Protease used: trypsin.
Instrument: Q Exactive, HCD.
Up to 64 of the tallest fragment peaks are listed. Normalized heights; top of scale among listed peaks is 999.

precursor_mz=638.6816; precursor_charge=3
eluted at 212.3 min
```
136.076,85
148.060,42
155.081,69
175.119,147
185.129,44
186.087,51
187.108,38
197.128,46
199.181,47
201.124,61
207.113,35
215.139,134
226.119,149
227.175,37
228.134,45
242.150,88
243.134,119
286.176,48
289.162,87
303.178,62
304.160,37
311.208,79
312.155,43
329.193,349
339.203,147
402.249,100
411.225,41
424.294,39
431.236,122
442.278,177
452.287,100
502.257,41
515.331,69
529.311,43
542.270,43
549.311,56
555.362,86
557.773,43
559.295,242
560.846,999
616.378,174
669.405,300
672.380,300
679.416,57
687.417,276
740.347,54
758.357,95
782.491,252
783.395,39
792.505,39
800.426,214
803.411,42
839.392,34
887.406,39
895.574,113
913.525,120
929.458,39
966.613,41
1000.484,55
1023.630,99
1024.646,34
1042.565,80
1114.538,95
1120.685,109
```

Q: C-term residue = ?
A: That is arginine (R).

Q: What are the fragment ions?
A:
- 175.119: y1 +R
- 289.162: y3 +GG
- 402.249: y4 +L
- 515.331: y5 +L
- 616.378: y6 +T
- 687.417: y7 +A
- 228.134: b2 +LN
- 929.458: b8
- 1114.538: b10 +GQ
- 557.773: b10^2
- 669.405: y7-H2O
- 782.491: y8-H2O
- 783.395: b7-NH3
- 286.176: internal IAT

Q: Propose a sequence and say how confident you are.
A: LNSKEDLEGQIATLLGGR, 0.99